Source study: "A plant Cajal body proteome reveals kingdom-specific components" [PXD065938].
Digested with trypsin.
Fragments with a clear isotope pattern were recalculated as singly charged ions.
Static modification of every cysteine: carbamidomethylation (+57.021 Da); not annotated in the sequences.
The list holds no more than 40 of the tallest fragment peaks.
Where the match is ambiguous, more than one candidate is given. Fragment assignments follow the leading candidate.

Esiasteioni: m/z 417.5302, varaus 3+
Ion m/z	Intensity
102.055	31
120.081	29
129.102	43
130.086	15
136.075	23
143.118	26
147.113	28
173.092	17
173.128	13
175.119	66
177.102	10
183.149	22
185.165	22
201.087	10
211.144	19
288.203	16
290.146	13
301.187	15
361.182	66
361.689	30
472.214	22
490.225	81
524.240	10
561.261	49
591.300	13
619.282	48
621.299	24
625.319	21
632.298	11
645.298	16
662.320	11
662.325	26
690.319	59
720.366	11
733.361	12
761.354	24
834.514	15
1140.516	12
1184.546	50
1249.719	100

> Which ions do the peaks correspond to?
102.055 = E immonium; 120.081 = F immonium; 173.092 = int. EA-CO; 175.119 = y1; 177.102 = a2; 201.087 = int. EA; 290.146 = y2; 361.182 = y3; 472.214 = y4-H2O; 490.225 = y4; 561.261 = y5; 619.282 = b5; 632.298 = y6; 662.325 = a6; 690.319 = b6; 733.361 = a7; 761.354 = b7

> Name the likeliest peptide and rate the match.
GFREEAAEADR, confident

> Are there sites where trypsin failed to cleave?
The number of missed sites is 1: after R3.

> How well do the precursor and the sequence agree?
Theoretical m/z = 417.5302, thus error = 0.0 ppm.

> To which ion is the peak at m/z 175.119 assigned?
That's y1 at m/z 175.119, in other words the last residue (R), charge 1+.

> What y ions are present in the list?
y1, y2, y3, y4, y5 and y6.